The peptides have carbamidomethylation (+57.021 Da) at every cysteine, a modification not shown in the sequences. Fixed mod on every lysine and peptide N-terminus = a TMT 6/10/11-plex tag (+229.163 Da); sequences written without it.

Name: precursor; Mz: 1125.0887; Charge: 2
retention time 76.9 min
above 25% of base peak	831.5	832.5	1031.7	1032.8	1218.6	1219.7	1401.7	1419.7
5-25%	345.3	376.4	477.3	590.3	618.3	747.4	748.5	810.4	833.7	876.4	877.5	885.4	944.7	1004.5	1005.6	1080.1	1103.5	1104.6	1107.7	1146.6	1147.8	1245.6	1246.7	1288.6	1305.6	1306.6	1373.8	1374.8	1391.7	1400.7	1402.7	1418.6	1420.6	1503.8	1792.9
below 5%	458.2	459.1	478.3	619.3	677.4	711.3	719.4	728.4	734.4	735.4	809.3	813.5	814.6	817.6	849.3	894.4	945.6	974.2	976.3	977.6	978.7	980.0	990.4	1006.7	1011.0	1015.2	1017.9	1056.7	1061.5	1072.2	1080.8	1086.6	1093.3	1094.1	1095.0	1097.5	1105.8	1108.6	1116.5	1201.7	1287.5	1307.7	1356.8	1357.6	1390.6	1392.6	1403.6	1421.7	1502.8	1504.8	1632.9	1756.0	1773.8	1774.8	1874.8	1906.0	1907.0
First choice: DICEEQVN(+0.98)SLPGSITK
Confidence in the match: very strong
Close rivals: nothing close
Modified residues: deamidation on N8; Theoretical neutral mass: 2248.1663 Da; Explained intensity: 59%; Backbone bonds with an ion: 14 of 15; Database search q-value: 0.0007; Protein: Complement C3 (C3, P01024); Organism: Homo sapiens; Precursor neutral mass: 2248.163 Da; Order not shown by the fragments: S13-I14
Peaks accounted for: 345.3 is b1, 376.4 is y1, 458.2 is b2, 477.3 is y2, 478.3 is y2 iso1, 618.3 is b3, 619.3 is b3 iso1, 677.4 is y4, 719.4 is a4, 734.4 is y5, 735.4 is y5 iso1, 747.4 is b4, 813.5 is y6-H2O, 831.5 is y6, 832.5 is y6 iso1, 876.4 is b5, 877.5 is b5 iso1, 944.7 is y7, 945.6 is y7 iso1, 1004.5 is b6, 1005.6 is b6 iso1, 1031.7 is y8, 1086.6 is b7-NH3, 1103.5 is b7, 1104.6 is b7 iso1, 1146.6 is y9, 1218.6 is b8, 1245.6 is y10, 1287.5 is b9-H2O, 1288.6 is b9-NH3, 1305.6 is b9, 1356.8 is y11-NH3, 1373.8 is y11, 1390.6 is a10, 1400.7 is b10-H2O, 1401.7 is b10-NH3, 1402.7 is b10-NH3 iso1, 1418.6 is b10, 1502.8 is y12, 1773.8 is y14-H2O

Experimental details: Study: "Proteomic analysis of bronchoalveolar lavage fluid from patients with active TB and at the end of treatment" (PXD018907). Sample source (organism): Homo sapiens. The sample: material: bronchoalveolar lavage fluid supernatant; mixed groups: active TB pretreatment and end of treatment in one TMT set; extract: albumin and IgG depleted, C18 StageTip fractionated peptides; fraction: fraction 3. Digestion was done with trypsin. Note that the data were acquired on Orbitrap Fusion Lumos with CID fragmentation. MS2 resolution: low (0.5 m/z tolerance).